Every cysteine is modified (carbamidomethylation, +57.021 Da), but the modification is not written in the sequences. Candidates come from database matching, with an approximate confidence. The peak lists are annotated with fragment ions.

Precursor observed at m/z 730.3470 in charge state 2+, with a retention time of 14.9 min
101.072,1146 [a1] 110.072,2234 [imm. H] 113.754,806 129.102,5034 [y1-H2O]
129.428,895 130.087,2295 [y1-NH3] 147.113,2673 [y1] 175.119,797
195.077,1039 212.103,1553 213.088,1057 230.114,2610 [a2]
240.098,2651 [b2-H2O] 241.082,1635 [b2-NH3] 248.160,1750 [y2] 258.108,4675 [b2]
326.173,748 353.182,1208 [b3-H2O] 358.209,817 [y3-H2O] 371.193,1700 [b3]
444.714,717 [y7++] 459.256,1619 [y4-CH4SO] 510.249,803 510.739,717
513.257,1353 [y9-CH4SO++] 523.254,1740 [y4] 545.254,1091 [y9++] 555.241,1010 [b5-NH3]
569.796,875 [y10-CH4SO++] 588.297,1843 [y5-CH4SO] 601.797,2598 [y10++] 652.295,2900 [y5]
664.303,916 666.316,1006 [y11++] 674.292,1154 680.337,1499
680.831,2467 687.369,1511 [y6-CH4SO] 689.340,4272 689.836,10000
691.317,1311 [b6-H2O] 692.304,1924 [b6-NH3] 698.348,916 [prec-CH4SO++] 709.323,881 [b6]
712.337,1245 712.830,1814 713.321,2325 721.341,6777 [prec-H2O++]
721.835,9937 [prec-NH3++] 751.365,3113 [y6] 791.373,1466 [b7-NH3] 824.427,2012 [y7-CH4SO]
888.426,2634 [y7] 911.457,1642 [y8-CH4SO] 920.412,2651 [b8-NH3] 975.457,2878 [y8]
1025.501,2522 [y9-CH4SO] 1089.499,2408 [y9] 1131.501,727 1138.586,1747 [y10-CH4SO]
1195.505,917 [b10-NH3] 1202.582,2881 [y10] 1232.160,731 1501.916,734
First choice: QEINSHVEM[+15.9949]QTK
Confidence in the match: 0.99
Mods: oxidation on M9 | Mass error: +1.5 ppm | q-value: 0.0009 | Protein: Thyroxine-binding globulin (SERPINA7, P05543) | Location: 171-182 | Taxon: Homo sapiens | Measured neutral mass: 1458.679 Da

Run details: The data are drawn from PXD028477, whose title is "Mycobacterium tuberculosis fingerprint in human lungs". Organisms in this study: Homo sapiens and Mycobacterium tuberculosis H37Rv. Experimental condition: material: exhaled breath condensate; extract: total protein, trypsin digest. Protease for the digest: trypsin. The measurements were made on Q Exactive HF-X.